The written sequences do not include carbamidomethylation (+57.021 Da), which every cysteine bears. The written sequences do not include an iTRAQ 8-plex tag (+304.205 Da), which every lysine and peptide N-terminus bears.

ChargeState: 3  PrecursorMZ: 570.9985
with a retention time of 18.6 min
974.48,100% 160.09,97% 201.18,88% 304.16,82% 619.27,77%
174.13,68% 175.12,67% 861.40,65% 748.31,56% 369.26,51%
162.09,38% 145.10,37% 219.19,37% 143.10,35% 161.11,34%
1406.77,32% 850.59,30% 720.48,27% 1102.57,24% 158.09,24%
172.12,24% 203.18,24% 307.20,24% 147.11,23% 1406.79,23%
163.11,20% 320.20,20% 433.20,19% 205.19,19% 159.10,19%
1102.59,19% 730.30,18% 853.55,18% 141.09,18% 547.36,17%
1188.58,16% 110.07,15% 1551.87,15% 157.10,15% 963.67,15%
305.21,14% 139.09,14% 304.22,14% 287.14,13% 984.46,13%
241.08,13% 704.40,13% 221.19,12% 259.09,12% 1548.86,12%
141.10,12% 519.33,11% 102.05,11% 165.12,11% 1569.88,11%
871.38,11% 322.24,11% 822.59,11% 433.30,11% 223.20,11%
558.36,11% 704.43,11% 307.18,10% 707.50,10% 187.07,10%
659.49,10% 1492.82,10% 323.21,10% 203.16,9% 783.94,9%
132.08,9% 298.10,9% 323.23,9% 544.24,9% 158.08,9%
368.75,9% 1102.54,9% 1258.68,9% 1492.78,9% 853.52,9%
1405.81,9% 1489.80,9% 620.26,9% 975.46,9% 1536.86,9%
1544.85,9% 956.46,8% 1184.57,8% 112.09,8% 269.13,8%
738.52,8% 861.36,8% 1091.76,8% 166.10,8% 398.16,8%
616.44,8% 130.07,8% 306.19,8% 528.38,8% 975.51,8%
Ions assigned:
ion	m/z
y1 +R	175.12
y2 +E	304.16
y3 +E	433.20
y5 +GE	619.27
y6 +E	748.31
y7 +L	861.40
y8 +L	974.48
b1 2+ +K	369.26
b2 +L	850.59
b3 +L	963.67
b7 2+	704.43
b8 +E	1536.86
y1-NH3	158.09
y2-NH3	287.14
y4-H2O	544.24
y6-H2O	730.30
y8-H2O	956.46
a2	822.59
R-NH3 immonium	112.09
Ranked matches: {"KLLEGEEER": "99%"}
Modifications: only the fixed ones | Mass error: -2.1 ppm | Share of listed intensity explained: 33% | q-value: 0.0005

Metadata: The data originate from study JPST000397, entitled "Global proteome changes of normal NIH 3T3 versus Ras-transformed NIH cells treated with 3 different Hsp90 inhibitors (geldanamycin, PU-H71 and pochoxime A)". Organism(s): Mus musculus. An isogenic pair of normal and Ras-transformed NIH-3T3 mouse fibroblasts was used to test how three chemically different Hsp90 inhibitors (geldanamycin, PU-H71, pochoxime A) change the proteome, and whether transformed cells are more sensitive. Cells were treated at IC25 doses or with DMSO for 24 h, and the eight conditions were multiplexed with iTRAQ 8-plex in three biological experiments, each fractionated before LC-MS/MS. Cell pellets after 24 h inhibitor or DMSO treatment; tryptic digestion, iTRAQ 8-plex labelling, peptide fractionation, LC-MS/MS on TripleTOF 5600, quantification with ProteinPilot. Sample conditions: material: cultured fibroblast cells; time: 24 h treatment; medium: DMEM with 10% fetal bovine serum; mixed in run: normal NIH-3T3 and Ras-transformed NIH-3T3 cells treated with vehicle (DMSO), geldanamycin, PU-H71 or pochoxime A. The proteins underwent trypsin digestion. Spectra from TripleTOF 5600.